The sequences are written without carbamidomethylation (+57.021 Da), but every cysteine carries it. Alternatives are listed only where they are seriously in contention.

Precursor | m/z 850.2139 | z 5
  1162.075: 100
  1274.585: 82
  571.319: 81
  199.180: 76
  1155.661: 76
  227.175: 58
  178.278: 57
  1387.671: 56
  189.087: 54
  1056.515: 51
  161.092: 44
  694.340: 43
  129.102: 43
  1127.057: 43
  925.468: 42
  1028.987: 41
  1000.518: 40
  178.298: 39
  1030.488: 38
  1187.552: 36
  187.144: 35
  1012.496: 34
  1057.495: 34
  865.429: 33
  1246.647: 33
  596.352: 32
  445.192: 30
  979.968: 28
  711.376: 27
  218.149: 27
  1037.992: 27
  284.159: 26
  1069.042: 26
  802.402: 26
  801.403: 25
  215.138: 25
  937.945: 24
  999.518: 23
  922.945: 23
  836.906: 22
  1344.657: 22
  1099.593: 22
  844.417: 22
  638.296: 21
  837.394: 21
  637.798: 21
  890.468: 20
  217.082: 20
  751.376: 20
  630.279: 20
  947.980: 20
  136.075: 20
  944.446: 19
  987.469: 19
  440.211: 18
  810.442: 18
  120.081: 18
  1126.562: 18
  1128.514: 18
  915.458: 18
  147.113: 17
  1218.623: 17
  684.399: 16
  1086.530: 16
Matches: {"TSLGPNGLDKMMVDKDGDVTITNDGATILSMMDVDHQIAK": "99%"}
Modifications: none
Chemical formula: C177H296N48O64S4
From protein: T-complex protein 1 subunit epsilon (Cct5, P80316)
Species: Mus musculus
Measured neutral mass: 4246.033 Da
Residues the ladder does not order: T1-S2, L3-V13, D14-V19, G25-A26, T27-I28, H36-I38
What each peak is:
- 147.113: y1 +K
- 218.149: y2 +A
- 596.352: y5 +HQI
- 711.376: y6 +D
- 810.442: y7 +V
- 925.468: y8 +D
- 1056.515: y9 +M
- 1187.552: y10 +M
- 1274.585: y11 +S
- 637.798: y11²⁺
- 1387.671: y12 +L
- 694.340: y12²⁺
- 801.403: y14²⁺ +TI
- 865.429: y16²⁺ +GA
- 922.945: y17²⁺ +D
- 979.968: y18²⁺ +N
- 1030.488: y19²⁺ +T
- 189.087: b2 +TS
- 1344.657: b13
- 987.469: b19²⁺
- 1037.992: b20²⁺ +T
- 129.102: y1-H2O
- 284.159: b3-H2O
- 1028.987: b20-H2O²⁺
- 161.092: a2
- 187.144: TI-CO internal
- 199.180: IL-CO internal
- 215.138: TI internal
- 227.175: IL internal
- 638.296: y11²⁺+i

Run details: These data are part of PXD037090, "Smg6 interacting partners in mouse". The sample originates from Mus musculus. Recorded for this sample: material: chromatoid body from testis; genotype: control (Smg6 floxed, Ngn3-Cre negative); extract: DDX4 immunoprecipitation (chromatoid body isolation). Protease used: trypsin. The measurements used LTQ Orbitrap Elite as the mass spectrometer and HCD for fragmentation.